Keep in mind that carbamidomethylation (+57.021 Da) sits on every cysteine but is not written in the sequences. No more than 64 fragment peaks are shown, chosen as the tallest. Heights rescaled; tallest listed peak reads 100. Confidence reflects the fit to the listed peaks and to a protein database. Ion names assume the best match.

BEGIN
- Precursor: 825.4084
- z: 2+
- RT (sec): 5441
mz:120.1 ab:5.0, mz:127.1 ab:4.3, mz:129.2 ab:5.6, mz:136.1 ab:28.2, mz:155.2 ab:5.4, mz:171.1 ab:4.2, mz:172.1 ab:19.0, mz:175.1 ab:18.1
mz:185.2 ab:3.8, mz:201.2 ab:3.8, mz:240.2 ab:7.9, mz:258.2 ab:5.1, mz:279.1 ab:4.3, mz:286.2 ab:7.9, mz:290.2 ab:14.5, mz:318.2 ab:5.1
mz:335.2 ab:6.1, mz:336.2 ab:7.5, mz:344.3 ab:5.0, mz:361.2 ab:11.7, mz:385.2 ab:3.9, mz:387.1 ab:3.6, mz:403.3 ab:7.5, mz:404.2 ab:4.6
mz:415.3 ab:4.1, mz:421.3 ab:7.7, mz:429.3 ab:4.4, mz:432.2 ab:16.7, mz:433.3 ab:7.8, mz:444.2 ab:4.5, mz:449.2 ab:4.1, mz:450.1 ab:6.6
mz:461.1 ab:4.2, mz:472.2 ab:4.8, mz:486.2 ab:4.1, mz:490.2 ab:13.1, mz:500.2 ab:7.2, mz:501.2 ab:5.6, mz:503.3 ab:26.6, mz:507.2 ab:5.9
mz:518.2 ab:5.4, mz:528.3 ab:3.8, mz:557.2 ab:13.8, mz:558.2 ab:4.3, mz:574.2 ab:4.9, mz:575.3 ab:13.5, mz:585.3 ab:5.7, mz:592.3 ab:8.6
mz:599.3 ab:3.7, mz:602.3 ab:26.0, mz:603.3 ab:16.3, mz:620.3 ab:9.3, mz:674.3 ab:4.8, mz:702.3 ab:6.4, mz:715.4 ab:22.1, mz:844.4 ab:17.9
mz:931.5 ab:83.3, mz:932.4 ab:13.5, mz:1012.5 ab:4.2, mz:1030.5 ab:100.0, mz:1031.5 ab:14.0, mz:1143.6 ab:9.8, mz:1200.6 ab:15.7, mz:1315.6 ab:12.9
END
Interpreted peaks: 175.1 is y1 +R | 290.2 is y2 +D | 361.2 is y3 +A | 432.2 is y4 +A | 503.3 is y5 +A | 602.3 is y6 +V | 715.4 is y7 +I | 844.4 is y8 +E | 931.5 is y9 +S | 1030.5 is y10 +V | 1143.6 is y11 +I | 1315.6 is y13 +N[Deamidated]G | 172.1 is b2 +GN | 335.2 is b3 +Y | 450.1 is b4 +N[Deamidated] | 507.2 is b5 +G | 620.3 is b6 +I | 415.3 is y4-NH3 | 486.2 is y5-NH3 | 585.3 is y6-NH3 | 1012.5 is y10-H2O | 155.2 is b2-NH3 | 318.2 is b3-NH3 | 490.2 is b5-NH3 | 702.3 is b7-NH3 | 1200.6 is y12 or b12-H2O | 136.1 is Y immonium | 932.4 is y9 iso1
Shortlist: {"GNYN[Deamidated]GIVSEIVAAADR": 0.98}
PTMs: deamidation on N4; Molecular formula: C70H112N20O26; Calculated mass: 1648.8057 Da; Intensity explained: 69%; Cleavages seen: 14 of 15; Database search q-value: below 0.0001; Precursor neutral mass: 1648.802 Da; Order not fixed by the main ion series: G1-N2

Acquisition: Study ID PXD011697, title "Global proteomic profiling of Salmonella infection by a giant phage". Organism(s): Salmonella phage SPN3US. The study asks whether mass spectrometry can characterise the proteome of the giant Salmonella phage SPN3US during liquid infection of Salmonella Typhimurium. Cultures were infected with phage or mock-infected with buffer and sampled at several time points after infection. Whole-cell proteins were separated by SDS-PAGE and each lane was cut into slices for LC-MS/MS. Sample conditions: material: cells; medium: M9CA medium with glucose. enzyme=trypsin. Data were collected on Orbitrap Fusion Lumos. Fragment masses are of low resolution, good to about 0.5 m/z.